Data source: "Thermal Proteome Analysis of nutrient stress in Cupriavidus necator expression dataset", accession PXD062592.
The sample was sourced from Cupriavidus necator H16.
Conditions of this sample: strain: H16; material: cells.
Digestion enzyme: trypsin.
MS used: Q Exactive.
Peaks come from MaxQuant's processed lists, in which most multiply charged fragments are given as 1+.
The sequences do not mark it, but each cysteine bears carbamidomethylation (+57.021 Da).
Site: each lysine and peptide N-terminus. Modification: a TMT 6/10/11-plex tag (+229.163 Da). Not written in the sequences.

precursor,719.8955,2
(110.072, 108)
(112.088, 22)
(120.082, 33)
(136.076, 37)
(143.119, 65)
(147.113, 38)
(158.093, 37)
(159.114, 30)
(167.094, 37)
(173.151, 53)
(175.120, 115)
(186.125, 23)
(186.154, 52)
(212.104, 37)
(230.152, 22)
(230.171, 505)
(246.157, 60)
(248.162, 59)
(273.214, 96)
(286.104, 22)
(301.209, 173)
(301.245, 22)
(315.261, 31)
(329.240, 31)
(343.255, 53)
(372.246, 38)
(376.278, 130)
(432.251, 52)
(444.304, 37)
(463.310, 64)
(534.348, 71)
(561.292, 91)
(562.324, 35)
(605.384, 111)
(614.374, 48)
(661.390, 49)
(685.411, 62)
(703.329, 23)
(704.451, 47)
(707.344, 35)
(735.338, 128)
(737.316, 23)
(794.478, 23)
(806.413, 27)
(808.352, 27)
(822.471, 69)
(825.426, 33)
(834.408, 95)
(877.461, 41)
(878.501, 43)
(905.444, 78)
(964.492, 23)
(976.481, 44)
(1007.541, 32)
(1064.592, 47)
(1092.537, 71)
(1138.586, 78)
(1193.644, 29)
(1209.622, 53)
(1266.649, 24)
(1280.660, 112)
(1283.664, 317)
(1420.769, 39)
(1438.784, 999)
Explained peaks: 110.072 = immonium H | 112.088 = immonium R-NH3 | 158.093 = y1-NH3 | 175.120 = y1 | 230.171 = cleaved tag | 246.157 = y2 | 273.214 = a1 | 301.209 = b1 | 372.246 = b2 | 614.374 = b4 | 685.411 = b5 | 794.478 = a6 | 822.471 = b6 | 825.426 = y7 | 1064.592 = b8 | 1138.586 = y10 | 1193.644 = b9 | 1438.784 = precursor
Candidate: AALEAHLEEAR (almost certain, 99%)
Modified residues: only the fixed ones | Molecular formula: C59[13C]4H104N17[15N]O20 | Calculated mass: 1437.7779 Da | Share of listed intensity explained: 50% | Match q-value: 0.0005 | Protein: H-NS histone family protein (PHG180, Q7WXF4) | Location: 12-22 | Measured neutral mass: 1437.776 Da | Order not fixed by the main ion series: L3-E4, L7-E8